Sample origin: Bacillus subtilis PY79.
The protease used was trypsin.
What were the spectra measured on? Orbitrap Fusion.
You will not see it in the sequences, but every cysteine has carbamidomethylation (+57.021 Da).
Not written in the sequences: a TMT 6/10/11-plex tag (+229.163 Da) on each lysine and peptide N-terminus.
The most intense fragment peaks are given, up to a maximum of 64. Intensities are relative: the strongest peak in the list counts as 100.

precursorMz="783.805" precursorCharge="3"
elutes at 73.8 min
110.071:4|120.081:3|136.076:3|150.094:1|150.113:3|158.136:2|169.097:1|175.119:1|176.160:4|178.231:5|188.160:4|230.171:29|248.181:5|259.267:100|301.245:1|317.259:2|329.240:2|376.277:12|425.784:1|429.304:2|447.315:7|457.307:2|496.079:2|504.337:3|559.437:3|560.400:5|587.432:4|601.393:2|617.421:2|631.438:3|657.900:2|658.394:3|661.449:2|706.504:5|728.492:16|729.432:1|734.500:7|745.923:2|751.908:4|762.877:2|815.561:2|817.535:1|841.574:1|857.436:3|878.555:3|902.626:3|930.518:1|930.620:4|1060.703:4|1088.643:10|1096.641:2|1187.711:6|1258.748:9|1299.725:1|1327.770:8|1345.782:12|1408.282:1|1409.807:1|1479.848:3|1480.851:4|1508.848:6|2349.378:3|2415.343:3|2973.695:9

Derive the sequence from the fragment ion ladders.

Given a precursor m/z of 783.805 and a charge of 3+, the neutral mass equals 2348.393 Da.

y ladder, starting at 19.018 for water plus a proton, read from the C-terminus:
y1 376.277: +357.259 = K(+229.16)
y2 447.315: +71.038 = A
y3 560.400: +113.085 = L/I
y4 631.438: +71.038 = A
y5 728.492: +97.054 = P
y6 841.574: +113.082 = L/I
MH+ minus the last y ion: 1507.83 = a gap, left open

The b ions, taken from the N-terminus, build up from a proton (1.007):
b1 329.240: +328.233 = V with the terminal +229.16
b? 1088.643: +759.403 = a gap, left open
b? 1187.711: +99.068 = V
b? 1258.748: +71.037 = A
b? 1345.782: +87.034 = S
b? 1508.848: +163.066 = Y

Together the steps give V{759.403}VASYLPALAK, with each open stretch written as its mass. L is written for L/I.

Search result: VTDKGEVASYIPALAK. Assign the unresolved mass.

TDK[+229.1629]GE weighs 759.397, for the gap of 759.403.
The whole peptide comes to 2348.392 Da, against 2348.393 measured.

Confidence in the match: confident, 99%
Labelled peaks: whole tag 230.171, y5 728.492, y1 376.277, b9 1345.782, b6 1088.643, b8 1258.748, b9-H2O 1327.770, y2 447.315, b10 1508.848, b7 1187.711, y3 560.400, a10 1480.851, y4 631.438, imm. Y 136.076, b1 329.240, y2-H2O 429.304, b10-H2O^2+ 745.923, a1 301.245, y6 841.574